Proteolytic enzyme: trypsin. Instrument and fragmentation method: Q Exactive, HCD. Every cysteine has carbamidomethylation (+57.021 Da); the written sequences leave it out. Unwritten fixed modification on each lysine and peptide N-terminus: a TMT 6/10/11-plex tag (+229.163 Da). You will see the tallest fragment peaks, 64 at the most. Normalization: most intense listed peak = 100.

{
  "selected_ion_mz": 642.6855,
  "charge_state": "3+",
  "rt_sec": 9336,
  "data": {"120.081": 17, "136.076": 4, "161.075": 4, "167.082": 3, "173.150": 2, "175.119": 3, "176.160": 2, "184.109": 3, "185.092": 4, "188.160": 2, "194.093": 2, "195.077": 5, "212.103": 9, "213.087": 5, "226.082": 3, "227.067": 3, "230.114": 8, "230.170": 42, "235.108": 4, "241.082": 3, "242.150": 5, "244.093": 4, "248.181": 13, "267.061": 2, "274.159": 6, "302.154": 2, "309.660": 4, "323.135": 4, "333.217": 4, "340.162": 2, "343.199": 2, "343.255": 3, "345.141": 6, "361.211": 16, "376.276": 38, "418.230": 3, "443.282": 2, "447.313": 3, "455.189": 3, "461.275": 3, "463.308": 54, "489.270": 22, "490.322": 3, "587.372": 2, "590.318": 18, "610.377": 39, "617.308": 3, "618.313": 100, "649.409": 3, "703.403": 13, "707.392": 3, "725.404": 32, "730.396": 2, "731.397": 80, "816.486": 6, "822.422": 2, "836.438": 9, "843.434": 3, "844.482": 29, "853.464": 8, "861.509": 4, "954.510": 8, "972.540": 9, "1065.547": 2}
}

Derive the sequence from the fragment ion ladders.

Precursor m/z 642.6855 at 3+ works out to 1925.035 Da neutral mass.

y series, read from the C-terminus, beginning at water plus a proton (19.018):
y1 376.276: +357.258 = K(+229.16)
y2 463.308: +87.032 = S
y3 610.377: +147.069 = F
y4 725.404: +115.027 = D
y5 853.464: +128.060 = Q
y6 954.510: +101.046 = T
The gap from the last y ion to the whole peptide (MH+) is 971.53, which corresponds to an unassigned stretch

Here is the b series, read from the N-terminus and starting from a proton (1.007):
b1 361.211: +360.204 = M with the terminal +229.16
b2 489.270: +128.059 = Q
b3 618.313: +129.043 = E
b4 731.397: +113.084 = L/I
b5 844.482: +113.085 = L/I
b6 972.540: +128.058 = Q

The peptide comes out as MQELLQTQDFSK, calculated mass 1925.033 Da. Caveat: nothing in these steps tells L from I.

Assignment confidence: almost certain
Peak assignments: 618.313 (b3); 731.397 (b4); 463.308 (y2); 230.170 (intact tag); 610.377 (y3); 376.276 (y1); 725.404 (y4); 844.482 (b5); 489.270 (b2); 590.318 (a3); 120.081 (immonium F); 361.211 (b1); 703.403 (a4); 836.438 (y5-NH3); 972.540 (b6); 212.103 (internal QT-H2O); 853.464 (y5); 230.114 (internal QT); 954.510 (y6); 345.141 (internal TQD); 816.486 (a5); 242.150 (internal LQ); 333.217 (a1); 244.093 (internal QD); 235.108 (internal FS); 418.230 (y5-H2O^2); 461.275 (a2); 707.392 (y4-H2O); 1065.547 (y7-NH3); 343.199 (internal LQT)